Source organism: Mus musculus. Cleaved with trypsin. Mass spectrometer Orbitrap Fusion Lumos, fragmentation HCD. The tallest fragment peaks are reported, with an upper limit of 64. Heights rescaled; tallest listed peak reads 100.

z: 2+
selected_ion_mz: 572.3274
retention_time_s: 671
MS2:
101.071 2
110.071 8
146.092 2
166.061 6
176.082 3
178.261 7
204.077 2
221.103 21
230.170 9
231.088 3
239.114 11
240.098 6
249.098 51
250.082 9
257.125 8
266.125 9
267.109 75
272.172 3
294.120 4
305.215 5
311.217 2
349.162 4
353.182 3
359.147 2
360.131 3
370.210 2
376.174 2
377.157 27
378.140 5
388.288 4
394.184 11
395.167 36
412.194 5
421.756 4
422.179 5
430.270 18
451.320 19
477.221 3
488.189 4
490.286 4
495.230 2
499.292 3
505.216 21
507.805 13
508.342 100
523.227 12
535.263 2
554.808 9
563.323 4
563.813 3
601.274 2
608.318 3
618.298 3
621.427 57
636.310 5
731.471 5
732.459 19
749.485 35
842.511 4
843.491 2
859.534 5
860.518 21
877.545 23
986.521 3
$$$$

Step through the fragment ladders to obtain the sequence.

Neutral precursor mass: 1142.640 Da, from m/z 572.3274 at charge 2+.

y series, C-terminal end first, starting from the mass of water plus a proton (19.018):
y1 451.320: +432.302 = K(+304.21)
y2 508.342: +57.022 = G
y3 621.427: +113.085 = L/I
y4 749.485: +128.058 = Q
y5 877.545: +128.060 = Q
Between the last y ion and the whole peptide (MH+): 266.10 = a gap consistent with E + H

The b ladder begins at 1.007 (a proton) and is read from the N-terminus:
b2 267.109: +266.102 = a gap consistent with E + H
b3 395.167: +128.058 = Q
b4 523.227: +128.060 = Q
b5 636.310: +113.083 = L/I
From the final b ion to the whole peptide (MH+ minus water): 489.33 = a gap consistent with G + K(+304.21)

Combined: [266.102]QQLGK[+304.2071]. These steps give only the mass of each gap. Mass does not tell L from I, so L stands for either.

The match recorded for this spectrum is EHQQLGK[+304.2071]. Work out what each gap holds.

Gap 266.102 -> EH (266.102)
Calculated mass 1142.637 Da; observed 1142.640 Da.

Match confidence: 99%
Ions assigned: 101.071 immonium Q, 110.071 immonium H, 239.114 a2, 249.098 b2-H2O, 257.125 internal-QQ, 266.125 internal-HQ, 267.109 b2, 305.215 whole tag, 370.210 internal-QQL, 377.157 b3-H2O, 378.140 b3-NH3, 394.184 internal-HQQ, 395.167 b3, 451.320 y1, 495.230 a4, 499.292 y6-NH3 2+, 505.216 b4-H2O, 507.805 y6 2+, 508.342 y2, 523.227 b4, 563.323 prec-H2O 2+, 563.813 prec-NH3 2+, 608.318 a5, 618.298 b5-H2O, 621.427 y3, 636.310 b5, 731.471 y4-H2O, 732.459 y4-NH3, 749.485 y4, 860.518 y5-NH3, 877.545 y5